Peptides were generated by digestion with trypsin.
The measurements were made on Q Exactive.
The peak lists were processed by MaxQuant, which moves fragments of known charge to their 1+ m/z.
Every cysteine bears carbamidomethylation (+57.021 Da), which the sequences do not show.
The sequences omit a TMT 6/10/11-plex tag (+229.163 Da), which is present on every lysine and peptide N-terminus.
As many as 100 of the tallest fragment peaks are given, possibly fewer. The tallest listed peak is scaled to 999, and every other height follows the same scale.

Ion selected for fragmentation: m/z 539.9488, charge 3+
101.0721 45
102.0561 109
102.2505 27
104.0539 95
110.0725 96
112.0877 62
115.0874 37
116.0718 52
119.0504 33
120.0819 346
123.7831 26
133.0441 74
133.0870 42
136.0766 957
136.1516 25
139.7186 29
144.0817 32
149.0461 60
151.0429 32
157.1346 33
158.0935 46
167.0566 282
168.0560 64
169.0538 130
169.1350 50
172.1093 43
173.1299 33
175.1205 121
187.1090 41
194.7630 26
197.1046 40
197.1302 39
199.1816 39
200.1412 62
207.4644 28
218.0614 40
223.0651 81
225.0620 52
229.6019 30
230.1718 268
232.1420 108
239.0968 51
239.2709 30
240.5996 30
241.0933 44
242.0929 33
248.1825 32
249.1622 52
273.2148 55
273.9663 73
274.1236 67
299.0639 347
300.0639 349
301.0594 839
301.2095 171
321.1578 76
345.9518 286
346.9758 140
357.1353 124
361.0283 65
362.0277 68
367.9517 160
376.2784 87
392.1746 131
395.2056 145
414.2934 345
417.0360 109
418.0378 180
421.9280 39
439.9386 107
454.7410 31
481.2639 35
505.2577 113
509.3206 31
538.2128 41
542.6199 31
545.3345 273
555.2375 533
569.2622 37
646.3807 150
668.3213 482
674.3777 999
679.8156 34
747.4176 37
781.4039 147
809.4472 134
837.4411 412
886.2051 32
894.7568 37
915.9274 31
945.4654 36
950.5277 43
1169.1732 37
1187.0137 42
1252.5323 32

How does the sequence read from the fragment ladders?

The neutral mass calculated from the precursor m/z 539.9488 and charge 3+ is 1616.825 Da.

y series | from C-terminus | start H2O + H+ (19.018):
y ion 395.2056: +376.1878 = a stretch that the mass alone does not identify
y ion 555.2375: +160.0319 = C(+57.02)
y ion 668.3213: +113.0838 = L/I
y ion 781.4039: +113.0826 = L/I
Step from the final y ion to the whole peptide (MH+): 836.43 = a stretch that the mass alone does not identify

b series, N-terminal end first, starting from the mass of a proton (1.007):
b1 301.2095: +300.2022 = A with the terminal +229.16
b2 414.2934: +113.0839 = L/I
b3 545.3345: +131.0411 = M
b4 674.3777: +129.0432 = E
b5 837.4411: +163.0634 = Y
b6 950.5277: +113.0866 = L/I

Putting the steps together: ALMEYLLC[gap 376.1878]. This is not a full sequence. L = Leu or Ile.

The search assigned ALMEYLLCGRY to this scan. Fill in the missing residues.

Gap 376.1878 -> GRY (376.186)
Whole peptide: calculated 1616.826 Da, measured 1616.825.

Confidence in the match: high
Fragment annotation: b4 674.3777 | Imm-Y 136.0766 | y4 555.2375 | y5 668.3213 | b5 837.4411 | b2 414.2934 | b3 545.3345 | tag ion 230.1718 | b1 301.2095 | a4 646.3807 | y6 781.4039 | y3 395.2056 | a5 809.4472 | Imm-E 102.0561 | Imm-M 104.0539 | y2-NH3 321.1578 | Imm-C(cam) 133.0441 | internal LC 274.1236 | Imm-R-NH3 112.0877 | a1 273.2148 | b6 950.5277 | y4-NH3 538.2128 | internal CG 218.0614